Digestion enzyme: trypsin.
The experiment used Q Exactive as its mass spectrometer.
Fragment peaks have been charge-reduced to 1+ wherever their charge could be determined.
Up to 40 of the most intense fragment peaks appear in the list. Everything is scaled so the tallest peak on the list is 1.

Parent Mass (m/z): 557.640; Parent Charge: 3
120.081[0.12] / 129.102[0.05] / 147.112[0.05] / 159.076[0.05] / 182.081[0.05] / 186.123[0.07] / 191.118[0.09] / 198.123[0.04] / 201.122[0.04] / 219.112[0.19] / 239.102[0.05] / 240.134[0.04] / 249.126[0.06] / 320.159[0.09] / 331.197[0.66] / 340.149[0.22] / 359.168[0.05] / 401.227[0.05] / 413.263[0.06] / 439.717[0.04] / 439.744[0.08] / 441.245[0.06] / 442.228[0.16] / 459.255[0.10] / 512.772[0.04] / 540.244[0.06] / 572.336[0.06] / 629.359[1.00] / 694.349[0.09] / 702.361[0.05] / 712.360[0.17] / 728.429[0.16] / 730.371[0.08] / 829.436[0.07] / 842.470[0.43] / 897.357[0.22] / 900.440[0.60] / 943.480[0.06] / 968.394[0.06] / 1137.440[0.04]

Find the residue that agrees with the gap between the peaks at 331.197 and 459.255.
Gap: 128.058 | Match: glutamine (Q) | Residue mass: 128.059

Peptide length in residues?
16 amino acid residues.

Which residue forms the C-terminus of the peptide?
Lysine, i.e. K.

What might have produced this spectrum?
EKVNGTTVNVGIQPSK [99%]

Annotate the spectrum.
129.102: y1-H2O; 147.112: y1; 159.076: int GT; 201.122: int TV; 240.134: b2-H2O; 331.197: y3; 441.245: y4-H2O; 442.228: y4-NH3; 459.255: y4; 512.772: b10-H2O^2+; 572.336: y5; 629.359: y6; 712.360: b7-H2O; 728.429: y7; 730.371: b7; 829.436: b8; 842.470: y8; 943.480: b9

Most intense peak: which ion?
The peak at m/z 629.359 is the ion y6, which here means the last 6 residues (GIQPSK), charge 1+.

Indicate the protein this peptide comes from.
Large ribosomal subunit protein uL24z (RPL26A, P51414), residues 87 to 102.

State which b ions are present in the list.
b7, b8 and b9.